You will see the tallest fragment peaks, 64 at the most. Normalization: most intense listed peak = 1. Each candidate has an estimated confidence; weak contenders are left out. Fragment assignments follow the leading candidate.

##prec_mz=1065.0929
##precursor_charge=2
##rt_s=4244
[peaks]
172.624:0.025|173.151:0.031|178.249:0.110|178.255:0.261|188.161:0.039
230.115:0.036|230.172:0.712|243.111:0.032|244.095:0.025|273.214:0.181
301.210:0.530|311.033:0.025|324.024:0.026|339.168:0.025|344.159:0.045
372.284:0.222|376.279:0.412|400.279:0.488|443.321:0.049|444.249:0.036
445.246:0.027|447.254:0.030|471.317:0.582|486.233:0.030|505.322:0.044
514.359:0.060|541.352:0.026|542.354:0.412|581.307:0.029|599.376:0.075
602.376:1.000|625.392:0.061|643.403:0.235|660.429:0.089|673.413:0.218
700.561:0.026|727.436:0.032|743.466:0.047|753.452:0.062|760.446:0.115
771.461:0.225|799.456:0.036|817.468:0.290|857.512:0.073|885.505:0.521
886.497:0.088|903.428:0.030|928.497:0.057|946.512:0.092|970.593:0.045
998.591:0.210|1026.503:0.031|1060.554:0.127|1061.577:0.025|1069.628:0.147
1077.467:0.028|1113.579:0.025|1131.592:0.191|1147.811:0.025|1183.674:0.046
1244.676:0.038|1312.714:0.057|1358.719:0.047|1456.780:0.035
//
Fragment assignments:
376.279 → y1+
505.322 → y2+
602.376 → y3+
673.413 → y4+
760.446 → y5+
817.468 → y6+
946.512 → y7+
1060.554 → y8+
1131.592 → y9+
1244.676 → y10+
1358.719 → y11+
301.210 → b1+
400.279 → b2+
471.317 → b3+
542.354 → b4+
643.403 → b5+
771.461 → b6+
885.505 → b7+
998.591 → b8+
1069.628 → b9+
1183.674 → b10+
1312.714 → b11+
1456.780 → b13+
799.456 → y6-H2O+
928.497 → y7-H2O+
1113.579 → y9-H2O+
625.392 → b5-H2O+
753.452 → b6-H2O+
273.214 → a1+
372.284 → a2+
443.321 → a3+
514.359 → a4+
743.466 → a6+
857.512 → a7+
970.593 → a8+
230.115 → internal-TQ
243.111 → internal-QN
244.095 → internal-NE
344.159 → internal-TQN
230.172 → cleaved tag
Leading candidate: [+229.1629]-AVAATQNIANEGSAPEK[+229.1629]
Confidence: 0.99
Error: +8.6 ppm
Matched intensity: 87%
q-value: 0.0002

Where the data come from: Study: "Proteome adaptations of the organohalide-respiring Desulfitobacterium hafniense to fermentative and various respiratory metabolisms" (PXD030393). Species sampled: Desulfitobacterium hafniense DCB-2. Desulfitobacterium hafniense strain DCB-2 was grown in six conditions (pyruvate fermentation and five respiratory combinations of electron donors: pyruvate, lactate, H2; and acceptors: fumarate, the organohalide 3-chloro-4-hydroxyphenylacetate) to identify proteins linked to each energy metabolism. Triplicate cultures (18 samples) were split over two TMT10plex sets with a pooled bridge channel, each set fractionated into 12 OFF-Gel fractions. Experimental condition: strain: DCB-2; material: cells; extract: OFF-Gel peptide fraction; fraction: 02. Proteins were proteolysed with trypsin. The fragmentation method was HCD, and the measurements were made on Orbitrap Fusion Lumos.